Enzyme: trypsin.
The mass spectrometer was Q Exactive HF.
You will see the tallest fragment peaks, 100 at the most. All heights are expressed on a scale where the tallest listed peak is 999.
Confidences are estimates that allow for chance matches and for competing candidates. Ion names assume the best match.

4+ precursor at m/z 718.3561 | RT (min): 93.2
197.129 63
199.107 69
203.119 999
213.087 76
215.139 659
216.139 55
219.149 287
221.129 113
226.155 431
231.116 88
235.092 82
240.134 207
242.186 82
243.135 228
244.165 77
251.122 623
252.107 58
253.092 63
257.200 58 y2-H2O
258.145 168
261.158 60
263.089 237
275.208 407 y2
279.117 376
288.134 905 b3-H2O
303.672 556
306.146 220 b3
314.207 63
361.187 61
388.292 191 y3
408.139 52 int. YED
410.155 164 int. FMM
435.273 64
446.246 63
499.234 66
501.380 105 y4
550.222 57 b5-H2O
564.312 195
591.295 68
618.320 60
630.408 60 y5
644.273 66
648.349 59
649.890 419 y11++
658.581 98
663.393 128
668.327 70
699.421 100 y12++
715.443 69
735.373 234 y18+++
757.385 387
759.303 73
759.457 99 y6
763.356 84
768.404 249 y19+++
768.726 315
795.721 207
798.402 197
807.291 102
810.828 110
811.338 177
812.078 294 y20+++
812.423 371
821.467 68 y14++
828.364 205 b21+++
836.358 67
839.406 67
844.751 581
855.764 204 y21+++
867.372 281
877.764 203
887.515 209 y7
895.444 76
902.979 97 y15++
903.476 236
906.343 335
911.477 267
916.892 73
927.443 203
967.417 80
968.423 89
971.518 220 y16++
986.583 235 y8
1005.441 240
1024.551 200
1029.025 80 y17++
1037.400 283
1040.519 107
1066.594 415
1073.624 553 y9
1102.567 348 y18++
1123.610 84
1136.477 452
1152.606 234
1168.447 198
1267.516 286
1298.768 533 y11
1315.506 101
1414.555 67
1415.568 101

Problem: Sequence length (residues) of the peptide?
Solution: The peptide is 24 residues long.

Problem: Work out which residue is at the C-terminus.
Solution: K, lysine.

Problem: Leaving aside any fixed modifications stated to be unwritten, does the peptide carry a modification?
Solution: No, none.

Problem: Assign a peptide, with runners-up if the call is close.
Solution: GTFMMVFDHYEDVPKSVQEEIIKK (0.99)